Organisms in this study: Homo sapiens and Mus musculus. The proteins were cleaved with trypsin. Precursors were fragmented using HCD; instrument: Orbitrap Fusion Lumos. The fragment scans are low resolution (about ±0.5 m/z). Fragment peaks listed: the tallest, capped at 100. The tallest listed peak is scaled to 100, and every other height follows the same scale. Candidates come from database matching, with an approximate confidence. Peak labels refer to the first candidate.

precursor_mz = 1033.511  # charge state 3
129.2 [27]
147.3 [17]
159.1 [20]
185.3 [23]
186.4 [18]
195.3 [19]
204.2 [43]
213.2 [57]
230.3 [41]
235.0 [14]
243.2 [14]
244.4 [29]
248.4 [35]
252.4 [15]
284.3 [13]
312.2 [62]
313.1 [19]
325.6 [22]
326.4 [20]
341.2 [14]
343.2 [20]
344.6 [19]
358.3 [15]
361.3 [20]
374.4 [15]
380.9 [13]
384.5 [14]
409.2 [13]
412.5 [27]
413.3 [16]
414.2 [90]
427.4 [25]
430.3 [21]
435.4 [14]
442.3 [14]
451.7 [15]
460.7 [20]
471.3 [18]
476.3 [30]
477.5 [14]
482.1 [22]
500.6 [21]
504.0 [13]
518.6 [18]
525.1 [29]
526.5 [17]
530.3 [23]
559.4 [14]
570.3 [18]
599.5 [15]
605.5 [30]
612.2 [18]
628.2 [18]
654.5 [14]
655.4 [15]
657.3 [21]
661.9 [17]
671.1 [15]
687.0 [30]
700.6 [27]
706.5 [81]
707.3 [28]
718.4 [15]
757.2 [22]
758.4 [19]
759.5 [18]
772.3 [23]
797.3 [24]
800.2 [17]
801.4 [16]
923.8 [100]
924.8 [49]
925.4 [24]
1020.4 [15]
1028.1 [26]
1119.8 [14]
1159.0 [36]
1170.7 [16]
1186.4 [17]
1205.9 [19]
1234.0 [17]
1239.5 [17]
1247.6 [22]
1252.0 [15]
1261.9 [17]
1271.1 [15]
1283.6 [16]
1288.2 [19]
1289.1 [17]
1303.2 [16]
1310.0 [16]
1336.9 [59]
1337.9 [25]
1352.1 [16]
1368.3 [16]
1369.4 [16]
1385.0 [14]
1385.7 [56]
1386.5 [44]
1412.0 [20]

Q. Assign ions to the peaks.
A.
y1 147.3
b2-H2O 213.2
y2 248.4
b3-H2O 312.2
y3 361.3
b4 427.4
y4 476.3
y5 605.5
b6 655.4
y13(2+) 706.5
y6 718.4
y14(2+) 757.2
y24(2+) 1288.2
y25(2+) 1336.9
y13 1412.0

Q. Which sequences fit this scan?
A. ETVPPMEDSDTALLSTPHLTSSAIEDLTK 0.99

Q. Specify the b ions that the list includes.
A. b4 and b6.

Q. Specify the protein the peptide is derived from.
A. Interphotoreceptor matrix proteoglycan 2 (Impg2, Q80XH2, Mus musculus), residues 540 to 568.